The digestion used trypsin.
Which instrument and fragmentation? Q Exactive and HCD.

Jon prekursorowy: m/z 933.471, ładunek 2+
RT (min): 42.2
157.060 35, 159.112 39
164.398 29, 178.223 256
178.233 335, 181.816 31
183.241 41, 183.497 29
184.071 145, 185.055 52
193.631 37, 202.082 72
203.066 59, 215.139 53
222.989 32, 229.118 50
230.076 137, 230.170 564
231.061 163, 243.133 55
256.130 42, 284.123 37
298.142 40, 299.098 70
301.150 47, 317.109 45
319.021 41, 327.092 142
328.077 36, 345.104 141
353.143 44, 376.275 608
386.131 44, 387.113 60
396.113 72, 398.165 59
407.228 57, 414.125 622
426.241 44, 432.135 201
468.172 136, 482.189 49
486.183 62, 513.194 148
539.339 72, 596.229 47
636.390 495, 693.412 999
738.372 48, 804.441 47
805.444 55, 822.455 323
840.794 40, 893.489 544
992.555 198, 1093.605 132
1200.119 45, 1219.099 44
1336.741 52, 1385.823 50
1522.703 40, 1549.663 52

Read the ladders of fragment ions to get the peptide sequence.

The neutral mass of the precursor (m/z 933.471, 2+) is 1864.927 Da.

y series, reading in from the C-terminus, initial value water plus a proton (19.018):
y1 376.275: +357.257 = K(+229.16)
y2 539.339: +163.064 = Y
y3 636.390: +97.051 = P
y4 693.412: +57.022 = G
y5 822.455: +129.043 = E
y6 893.489: +71.034 = A
y7 992.555: +99.066 = V
y8 1093.605: +101.050 = T
Mass difference, last y ion to MH+: 772.33 = a gap (residues unknown)

From the N-terminus, the b series, with one proton (1.007) as its origin:
b2 231.061: +230.054 = a gap consistent with D + D
b3 345.104: +114.043 = N
b4 432.135: +87.031 = S

Joining the ladders at b 432.135 and y 1093.605: 341.20 = a gap (residues unknown)

So far the sequence reads [230.054 Da]NS[341.20 Da]TVAEGPYK(+229.16), with masses in place of the unread parts.

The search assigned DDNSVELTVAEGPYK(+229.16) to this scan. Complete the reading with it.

230.054: DD, 230.054 by calculation
341.20: VEL, 341.195 by calculation
Whole peptide: calculated 1864.926 Da, measured 1864.927.

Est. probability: 99%
Fragment annotation:
m/z 376.275: y1
m/z 539.339: y2
m/z 636.390: y3
m/z 693.412: y4
m/z 822.455: y5
m/z 893.489: y6
m/z 992.555: y7
m/z 1093.605: y8
m/z 231.061: b2
m/z 345.104: b3
m/z 432.135: b4
m/z 804.441: y5-H2O
m/z 327.092: b3-H2O
m/z 328.077: b3-NH3
m/z 414.125: b4-H2O
m/z 513.194: b5-H2O
m/z 203.066: a2
m/z 317.109: a3
m/z 184.071: int NS-H2O
m/z 202.082: int NS
m/z 215.139: int LT
m/z 229.118: int VE
m/z 230.076: int DN
m/z 243.133: int EL
m/z 284.123: int EGP
m/z 301.150: int NSV
m/z 230.170: whole tag